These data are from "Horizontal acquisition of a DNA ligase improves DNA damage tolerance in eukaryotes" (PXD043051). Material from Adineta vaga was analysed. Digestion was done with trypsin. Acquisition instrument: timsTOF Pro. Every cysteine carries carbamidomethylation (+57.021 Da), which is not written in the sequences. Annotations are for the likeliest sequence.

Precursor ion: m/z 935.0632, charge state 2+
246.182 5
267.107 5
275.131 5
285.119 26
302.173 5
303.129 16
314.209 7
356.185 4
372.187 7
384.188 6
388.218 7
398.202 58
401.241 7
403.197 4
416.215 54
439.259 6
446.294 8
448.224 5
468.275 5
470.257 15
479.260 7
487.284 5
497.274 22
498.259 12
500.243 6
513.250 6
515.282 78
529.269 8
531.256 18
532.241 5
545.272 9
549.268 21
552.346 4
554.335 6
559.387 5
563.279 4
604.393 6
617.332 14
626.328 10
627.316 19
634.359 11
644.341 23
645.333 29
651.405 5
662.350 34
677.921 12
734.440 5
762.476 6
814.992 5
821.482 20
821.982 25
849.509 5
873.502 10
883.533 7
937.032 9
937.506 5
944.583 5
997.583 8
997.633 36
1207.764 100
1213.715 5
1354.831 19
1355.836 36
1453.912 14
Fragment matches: 246.182 (y2); 275.131 (a3); 285.119 (b3-H2O); 302.173 (int. STI); 303.129 (b3); 314.209 (int. TIV); 388.218 (a4); 398.202 (b4-H2O); 401.241 (int. STIV); 416.215 (b4); 439.259 (int. IPVE); 446.294 (y4); 497.274 (b5-H2O); 498.259 (b5-NH3); 515.282 (b5); 559.387 (y5); 604.393 (y11++); 634.359 (a6); 644.341 (b6-H2O); 645.333 (b6-NH3); 662.350 (b6); 677.921 (y12++); 997.633 (y9); 1207.764 (y11); 1354.831 (y12); 1453.912 (y13)
Top hit: NSTIVFPIPVELLSLVK (very strong, 99%)
PTMs: none | Monoisotopic mass: 1868.1023 Da | Backbone bonds with an ion: 8 of 16 | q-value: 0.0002